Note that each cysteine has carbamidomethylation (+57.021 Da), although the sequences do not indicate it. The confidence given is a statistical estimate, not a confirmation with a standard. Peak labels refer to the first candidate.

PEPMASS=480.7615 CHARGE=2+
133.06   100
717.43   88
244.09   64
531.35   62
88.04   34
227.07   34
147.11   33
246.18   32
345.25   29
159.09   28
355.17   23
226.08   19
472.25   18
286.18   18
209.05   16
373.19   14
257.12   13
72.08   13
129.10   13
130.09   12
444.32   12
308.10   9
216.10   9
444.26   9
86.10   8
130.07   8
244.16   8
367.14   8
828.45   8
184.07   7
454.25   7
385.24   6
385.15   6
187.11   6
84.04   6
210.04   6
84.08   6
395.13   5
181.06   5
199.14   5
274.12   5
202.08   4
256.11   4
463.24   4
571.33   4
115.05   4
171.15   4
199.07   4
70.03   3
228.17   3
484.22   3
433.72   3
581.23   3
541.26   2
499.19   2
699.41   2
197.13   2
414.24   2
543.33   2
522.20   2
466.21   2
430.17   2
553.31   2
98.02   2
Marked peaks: 717.43 y6, 244.09 b2, 531.35 y5, 88.04 a1, 227.07 b2-NH3, 147.11 y1, 246.18 y2, 345.25 y3, 159.09 Imm-W, 355.17 int. WSV-H2O, 226.08 b2-H2O, 472.25 int. WSVV, 286.18 int. SVV, 373.19 int. WSV, 72.08 Imm-V, 129.10 y1-H2O, 130.09 y1-NH3, 444.32 y4, 216.10 a2, 828.45 y7-NH3, 385.24 int. SVVV, 187.11 int. SV, 84.04 Imm-Q-NH3, 84.08 Imm-K-NH3, 199.14 int. VV, 274.12 int. WS, 256.11 int. WS-H2O, 171.15 int. VV-CO, 228.17 y2-H2O, 499.19 b4-H2O, 414.24 y7-H2O^2, 430.17 b3
Peptide matches:
* DQWSVVVK [0.99]
Modifications: none
Monoisotopic mass: 959.5076 Da
Error: +0.8 ppm
Cleavages seen: 6 of 7
Protein: Uncharacterized protein (SMACR_09361, A0A8S8ZBH2)
Organism: Sordaria macrospora
Precursor neutral mass: 959.508 Da

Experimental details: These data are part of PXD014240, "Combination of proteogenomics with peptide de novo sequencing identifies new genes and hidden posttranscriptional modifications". The sample was taken from Sordaria macrospora. Experimental condition: strain: R19027 (wild type); genotype: wild type; genome: PRJNA391581; material: mycelium; time: 7 days; medium: BMM liquid medium; method: trypsin digestion, pH 8. Protease: trypsin.